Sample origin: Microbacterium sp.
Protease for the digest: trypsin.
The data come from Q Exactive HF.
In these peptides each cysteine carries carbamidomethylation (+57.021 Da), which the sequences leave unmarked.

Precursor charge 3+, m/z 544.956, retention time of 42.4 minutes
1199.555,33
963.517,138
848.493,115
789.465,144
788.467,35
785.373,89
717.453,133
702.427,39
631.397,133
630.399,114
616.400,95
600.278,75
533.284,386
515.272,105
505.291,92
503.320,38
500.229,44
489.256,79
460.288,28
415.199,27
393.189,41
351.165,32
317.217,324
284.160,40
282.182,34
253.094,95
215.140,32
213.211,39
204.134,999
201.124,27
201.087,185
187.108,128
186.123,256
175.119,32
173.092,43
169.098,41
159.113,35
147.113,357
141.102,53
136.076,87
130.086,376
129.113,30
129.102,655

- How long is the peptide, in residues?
  Number of residues: 15.

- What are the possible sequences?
  RAFGTHDMTLSVIGK (0.99)

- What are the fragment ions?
  y1 (147.113), y2 (204.134), y3 (317.217), y3++ (159.113), y5 (503.320), y6 (616.400), y7 (717.453), y8 (848.493), y9 (963.517), b5 (533.284), b7 (785.373), b7++ (393.189), y1-H2O (129.102), y1-NH3 (130.086), y2-H2O (186.123), y2-NH3 (187.108), b5-H2O (515.272), b9-H2O++ (500.229), b11-H2O (1199.555), b11-H2O++ (600.278), a1 (129.113), a5 (505.291), LS internal (201.124), TL internal (215.140), HD internal (253.094)